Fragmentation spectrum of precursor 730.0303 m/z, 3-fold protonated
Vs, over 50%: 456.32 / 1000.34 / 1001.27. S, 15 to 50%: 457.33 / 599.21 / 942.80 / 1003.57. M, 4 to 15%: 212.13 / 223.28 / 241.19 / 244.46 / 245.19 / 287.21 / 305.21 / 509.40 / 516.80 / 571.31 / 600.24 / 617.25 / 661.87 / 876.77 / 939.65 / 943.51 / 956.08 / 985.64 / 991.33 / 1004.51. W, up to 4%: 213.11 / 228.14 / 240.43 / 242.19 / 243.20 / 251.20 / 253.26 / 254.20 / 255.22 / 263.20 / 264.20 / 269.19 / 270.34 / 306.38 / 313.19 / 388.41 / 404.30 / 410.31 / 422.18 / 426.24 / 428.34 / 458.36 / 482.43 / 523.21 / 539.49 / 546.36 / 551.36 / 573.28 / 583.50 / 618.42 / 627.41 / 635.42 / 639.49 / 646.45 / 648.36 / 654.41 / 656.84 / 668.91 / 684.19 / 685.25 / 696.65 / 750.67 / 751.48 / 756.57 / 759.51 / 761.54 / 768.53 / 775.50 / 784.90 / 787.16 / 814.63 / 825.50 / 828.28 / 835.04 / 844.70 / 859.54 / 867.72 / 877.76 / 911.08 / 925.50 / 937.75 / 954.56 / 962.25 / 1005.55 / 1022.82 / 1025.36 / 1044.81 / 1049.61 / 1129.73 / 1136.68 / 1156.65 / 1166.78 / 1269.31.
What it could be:
1. (ac)-M(ox)DPNTIIEALRGTM(ox)DPALR (85%)
Modified residues: acetylation on the N-terminus, oxidation on M1 and oxidation on M14
Molecular formula: C91H154N26O32S2
Calculated monoisotopic mass: 2187.0664 Da
Share of listed intensity explained: 47%
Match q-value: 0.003
Neutral mass: 2187.069 Da
Residues whose order the peaks leave open: P3-T5, I6-A9, G12-M14, P16-R19
Ions assigned:
456.32,y4
571.31,y5
516.80,y9++
573.28,y10++
942.80,y17++
1000.34,y18++
305.21,b2
617.25,b5
1156.65,b10
656.84,b11++
991.33,y18-H2O++
599.21,b5-H2O
457.33,y4 13C
618.42,b5 13C

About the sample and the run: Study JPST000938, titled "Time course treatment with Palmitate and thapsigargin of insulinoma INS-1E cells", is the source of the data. The sample was prepared from Rattus rattus. Conditions of this sample: material: INS-1E insulinoma cells; strain: INS-1E. The protease used was trypsin. The mass spectrometer used was LTQ Orbitrap Velos, with CID as the fragmentation method. The fragment scans are low resolution (about ±0.5 m/z).